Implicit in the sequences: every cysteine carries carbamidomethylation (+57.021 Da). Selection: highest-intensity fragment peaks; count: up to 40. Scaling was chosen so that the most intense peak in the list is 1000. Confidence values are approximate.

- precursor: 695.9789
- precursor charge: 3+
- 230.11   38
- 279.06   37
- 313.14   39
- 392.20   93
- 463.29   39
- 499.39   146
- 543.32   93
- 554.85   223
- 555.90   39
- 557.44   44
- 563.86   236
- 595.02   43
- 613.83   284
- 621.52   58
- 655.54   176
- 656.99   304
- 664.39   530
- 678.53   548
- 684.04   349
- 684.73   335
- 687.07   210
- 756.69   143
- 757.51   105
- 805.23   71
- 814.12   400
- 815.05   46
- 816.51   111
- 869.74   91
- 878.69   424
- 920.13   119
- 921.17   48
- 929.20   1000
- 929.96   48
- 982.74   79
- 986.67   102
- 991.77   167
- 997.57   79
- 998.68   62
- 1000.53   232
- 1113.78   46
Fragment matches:
m/z 997.57: y9
m/z 499.39: y9 2+
m/z 563.86: y10 2+
m/z 621.52: y11 2+
m/z 656.99: y12 2+
m/z 756.69: y14 2+
m/z 814.12: y15 2+
m/z 543.32: y15 3+
m/z 878.69: y16 2+
m/z 929.20: y17 2+
m/z 986.67: y18 2+
m/z 230.11: b2
m/z 554.85: y10-H2O 2+
m/z 920.13: y17-H2O 2+
m/z 613.83: y17-H2O 3+
m/z 313.14: b3-H2O
m/z 684.73: b13-H2O 2+
m/z 869.74: y16-H2O 2+ or y16-NH3 2+
m/z 998.68: y9 13C
Rank 1: NDTENTVADEPSIHEGTEK (very strong, 99%)
Mods: none
Calculated mass: 2084.9134 Da
Precursor mass error: +0.7 ppm
Explained intensity: 58%
Backbone bonds with an ion: 9 of 18
Protein match: Lysostaphin resistance protein A (lyrA, A0A0H3KA40)
Protein positions: 313-331
Protein's organism: Staphylococcus aureus
Precursor neutral mass: 2084.915 Da

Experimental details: The origin of the sample is Staphylococcus aureus subsp. aureus str. Newman. Enzyme used for proteolysis: trypsin. Fragments were measured at unit resolution, so match them within 0.5 m/z.